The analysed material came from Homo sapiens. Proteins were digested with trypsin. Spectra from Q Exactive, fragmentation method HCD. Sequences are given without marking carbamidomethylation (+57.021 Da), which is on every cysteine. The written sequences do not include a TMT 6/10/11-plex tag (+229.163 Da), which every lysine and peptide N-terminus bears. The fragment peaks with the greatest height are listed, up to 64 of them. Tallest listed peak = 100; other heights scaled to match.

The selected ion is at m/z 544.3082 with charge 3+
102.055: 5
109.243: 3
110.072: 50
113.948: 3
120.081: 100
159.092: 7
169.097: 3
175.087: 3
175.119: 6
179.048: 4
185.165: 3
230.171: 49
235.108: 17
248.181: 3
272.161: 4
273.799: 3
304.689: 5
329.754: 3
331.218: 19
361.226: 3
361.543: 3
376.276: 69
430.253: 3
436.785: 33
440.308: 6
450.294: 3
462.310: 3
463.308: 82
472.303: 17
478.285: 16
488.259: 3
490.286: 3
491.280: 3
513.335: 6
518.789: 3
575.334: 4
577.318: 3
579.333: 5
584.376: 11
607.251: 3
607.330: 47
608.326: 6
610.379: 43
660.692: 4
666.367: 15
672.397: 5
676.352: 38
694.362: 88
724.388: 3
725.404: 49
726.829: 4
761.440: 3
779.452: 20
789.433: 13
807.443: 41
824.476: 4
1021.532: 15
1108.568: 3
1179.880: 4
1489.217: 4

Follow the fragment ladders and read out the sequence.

A neutral mass of 1629.903 Da follows from the precursor at m/z 544.3082 with charge 3+.

The y ions, taken from the C-terminus, build up from water plus a proton (19.018):
y1 376.276: +357.258 = K(+229.16)
y2 463.308: +87.032 = S
y3 610.379: +147.071 = F
y4 725.404: +115.025 = D
y5 824.476: +99.072 = V
Last y -> MH+ (whole peptide): 806.43 = a stretch that the mass alone does not identify

b series, N-terminal end first, starting from the mass of a proton (1.007):
b1 331.218: +330.211 = T with the terminal +229.16
b2 478.285: +147.067 = F
b3 607.330: +129.045 = E
b4 694.362: +87.032 = S
b5 807.443: +113.081 = L/I
b7 1021.532: +214.089 = a gap consistent with D + V
What remains between the final b ion and the whole peptide (MH+, less water)? 591.37 = a stretch that the mass alone does not identify

The matched peptide is TFESLVDFSK, calculated mass 1629.902 Da. Telling L from I takes more than these masses.

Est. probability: 99%
Matched peaks: 102.055 [imm. E], 120.081 [imm. F], 230.171 [cleaved tag], 235.108 [internal FS], 331.218 [b(1)], 376.276 [y(1)], 450.294 [a(2)], 463.308 [y(2)], 478.285 [b(2)], 577.318 [y(8)(2+)], 579.333 [a(3)], 607.330 [b(3)], 610.379 [y(3)], 666.367 [a(4)], 676.352 [b(4)-H2O], 694.362 [b(4)], 725.404 [y(4)], 779.452 [a(5)], 789.433 [b(5)-H2O], 807.443 [b(5)], 824.476 [y(5)], 1021.532 [b(7)]